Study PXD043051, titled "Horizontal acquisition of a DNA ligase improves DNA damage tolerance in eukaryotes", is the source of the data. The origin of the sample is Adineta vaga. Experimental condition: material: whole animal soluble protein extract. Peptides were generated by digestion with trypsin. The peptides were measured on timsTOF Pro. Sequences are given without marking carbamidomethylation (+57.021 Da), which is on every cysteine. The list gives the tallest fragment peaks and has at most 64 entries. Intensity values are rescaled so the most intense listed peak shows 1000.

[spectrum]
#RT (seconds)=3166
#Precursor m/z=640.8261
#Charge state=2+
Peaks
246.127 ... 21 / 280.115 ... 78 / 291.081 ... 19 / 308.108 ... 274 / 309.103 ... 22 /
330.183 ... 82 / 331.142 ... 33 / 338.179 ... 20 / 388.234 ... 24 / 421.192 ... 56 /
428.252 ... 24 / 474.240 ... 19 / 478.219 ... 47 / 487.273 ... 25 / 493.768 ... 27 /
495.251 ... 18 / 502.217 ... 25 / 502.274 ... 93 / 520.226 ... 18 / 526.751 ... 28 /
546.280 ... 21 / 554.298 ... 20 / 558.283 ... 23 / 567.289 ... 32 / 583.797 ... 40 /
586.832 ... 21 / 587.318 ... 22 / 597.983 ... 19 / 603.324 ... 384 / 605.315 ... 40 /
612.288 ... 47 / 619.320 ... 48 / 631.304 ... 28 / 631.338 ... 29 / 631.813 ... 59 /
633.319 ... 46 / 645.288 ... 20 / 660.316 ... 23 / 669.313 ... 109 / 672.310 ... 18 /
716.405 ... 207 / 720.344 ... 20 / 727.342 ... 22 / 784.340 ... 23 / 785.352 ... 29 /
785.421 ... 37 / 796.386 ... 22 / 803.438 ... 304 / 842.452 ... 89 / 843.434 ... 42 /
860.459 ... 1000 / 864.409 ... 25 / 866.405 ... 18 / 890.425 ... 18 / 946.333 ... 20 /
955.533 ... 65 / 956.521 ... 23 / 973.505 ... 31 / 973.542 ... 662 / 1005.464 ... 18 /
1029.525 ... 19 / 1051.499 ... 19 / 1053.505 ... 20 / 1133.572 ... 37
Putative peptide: FCLGSLTNVNR 99%
Mods: only the fixed ones
Calculated mass: 1279.6343 Da
Error: +2.6 ppm
Share of listed intensity explained: 76%
Backbone bonds with an ion: 8 of 10
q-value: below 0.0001
Observed mass: 1279.638 Da
Stretches of unproven order: V9-R11
Matched peaks:
| m/z | ion |
|---|---|
| 280.115 | a_2 |
| 308.108 | b_2 |
| 331.142 | internal CLG |
| 388.234 | y_3 |
| 421.192 | b_3 |
| 428.252 | internal LTNV |
| 478.219 | b_4 |
| 487.273 | y_9^2+ |
| 502.274 | y_4 |
| 558.283 | y_10-H2O^2+ |
| 567.289 | y_10^2+ |
| 603.324 | y_5 |
| 631.813 | p-H2O^2+ |
| 660.316 | b_6-H2O |
| 716.405 | y_6 |
| 785.421 | y_7-H2O |
| 803.438 | y_7 |
| 842.452 | y_8-H2O |
| 843.434 | y_8-NH3 |
| 860.459 | y_8 |
| 955.533 | y_9-H2O |
| 956.521 | y_9-NH3 |
| 973.542 | y_9 |
| 1133.572 | y_10 |